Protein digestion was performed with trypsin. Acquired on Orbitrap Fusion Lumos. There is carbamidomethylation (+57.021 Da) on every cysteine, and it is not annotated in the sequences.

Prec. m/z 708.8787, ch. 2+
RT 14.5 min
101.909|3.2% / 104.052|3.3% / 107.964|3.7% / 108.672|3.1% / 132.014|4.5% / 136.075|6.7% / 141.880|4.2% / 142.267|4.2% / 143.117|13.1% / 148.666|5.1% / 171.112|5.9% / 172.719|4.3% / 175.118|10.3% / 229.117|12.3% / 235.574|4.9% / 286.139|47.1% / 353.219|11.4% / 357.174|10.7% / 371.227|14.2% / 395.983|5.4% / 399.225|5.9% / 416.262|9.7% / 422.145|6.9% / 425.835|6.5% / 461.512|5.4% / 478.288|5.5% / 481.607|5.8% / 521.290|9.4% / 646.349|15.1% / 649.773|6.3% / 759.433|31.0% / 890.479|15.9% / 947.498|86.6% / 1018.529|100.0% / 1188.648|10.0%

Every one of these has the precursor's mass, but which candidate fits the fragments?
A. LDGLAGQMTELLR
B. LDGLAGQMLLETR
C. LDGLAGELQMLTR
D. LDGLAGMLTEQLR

(D)
Matching the b and y ions to the spectrum gives 8 for A, 8 for B, 8 for C and 11 for D.

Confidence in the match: secure, 99%
Interpreted peaks: imm. M = 104.052; internal GL-CO = 143.117; internal GL = 171.112; y1 = 175.118; b2 = 229.117; b3 = 286.139; internal DGLA = 357.174; a4 = 371.227; b4 = 399.225; y3 = 416.262; y5 = 646.349; y6 = 759.433; y7 = 890.479; y8 = 947.498; y9 = 1018.529; y11 = 1188.648